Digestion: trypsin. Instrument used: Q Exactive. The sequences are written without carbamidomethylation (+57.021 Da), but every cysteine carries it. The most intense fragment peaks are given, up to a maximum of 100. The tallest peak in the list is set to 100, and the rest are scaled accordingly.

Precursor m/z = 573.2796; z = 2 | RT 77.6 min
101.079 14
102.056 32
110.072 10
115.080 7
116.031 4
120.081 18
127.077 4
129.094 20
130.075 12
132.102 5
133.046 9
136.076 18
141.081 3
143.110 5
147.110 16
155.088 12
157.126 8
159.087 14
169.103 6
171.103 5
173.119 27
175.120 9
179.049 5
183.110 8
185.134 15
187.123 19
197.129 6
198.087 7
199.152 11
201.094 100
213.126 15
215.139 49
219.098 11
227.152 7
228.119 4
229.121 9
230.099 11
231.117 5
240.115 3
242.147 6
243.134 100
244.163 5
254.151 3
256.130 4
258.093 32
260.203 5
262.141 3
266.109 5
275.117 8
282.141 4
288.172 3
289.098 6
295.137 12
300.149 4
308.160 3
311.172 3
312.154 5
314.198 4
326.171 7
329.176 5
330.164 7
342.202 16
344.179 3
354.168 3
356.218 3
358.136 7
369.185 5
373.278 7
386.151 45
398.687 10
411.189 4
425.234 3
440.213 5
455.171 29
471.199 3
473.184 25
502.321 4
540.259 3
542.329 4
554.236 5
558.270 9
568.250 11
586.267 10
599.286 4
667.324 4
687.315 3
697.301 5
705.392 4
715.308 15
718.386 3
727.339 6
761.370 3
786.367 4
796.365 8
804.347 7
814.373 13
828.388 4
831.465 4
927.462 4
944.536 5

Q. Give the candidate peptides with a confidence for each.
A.
- LEVPCQSLEA (0.98)

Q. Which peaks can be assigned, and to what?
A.
b2 243.13
a2 215.14
imm. E 102.06
b3 342.20
b7 814.37
y2 219.10
b7-H2O 796.37
y7 804.35
b6 727.34
b5 599.29
b8 927.46